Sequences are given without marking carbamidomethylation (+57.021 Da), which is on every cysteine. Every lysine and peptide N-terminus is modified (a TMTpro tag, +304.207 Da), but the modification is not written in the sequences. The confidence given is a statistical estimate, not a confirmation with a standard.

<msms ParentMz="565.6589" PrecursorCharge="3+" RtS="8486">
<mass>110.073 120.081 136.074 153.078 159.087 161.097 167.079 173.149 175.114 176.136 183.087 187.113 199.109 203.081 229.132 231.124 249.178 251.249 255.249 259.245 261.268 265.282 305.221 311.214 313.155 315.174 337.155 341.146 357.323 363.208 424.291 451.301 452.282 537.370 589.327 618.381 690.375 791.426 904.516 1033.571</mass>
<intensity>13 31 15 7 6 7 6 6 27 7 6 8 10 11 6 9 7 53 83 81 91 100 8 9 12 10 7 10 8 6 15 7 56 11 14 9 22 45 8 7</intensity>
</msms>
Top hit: FIPEITTSDVLR
Confidence: near certain
Calculated mass: 1693.9575 Da
Error: -1.6 ppm
Matched intensity: 24%
Cleavages seen: 6 of 11
From protein: L-2-hydroxyglutarate dehydrogenase, mitochondrial (L2hgdh, A0A9J7H1H6)
Residues whose order the peaks leave open: I2-P3, S8-R12
Matched peaks:
452.282	b1
791.426	y7
120.081	imm. F
690.375	y6
424.291	a1
589.327	y5
537.370	a2
904.516	y8
1033.571	y9

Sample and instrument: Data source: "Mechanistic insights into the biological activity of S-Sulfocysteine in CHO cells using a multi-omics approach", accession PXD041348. The sample under study is from Cricetulus griseus. Sample conditions: run type: fraction series; strain: CHO-K1 GS; material: cells; extract: tryptic peptides, high pH reversed-phase fraction; fraction: fraction 3. The proteins underwent trypsin digestion. Instrument for these spectra: timsTOF Pro.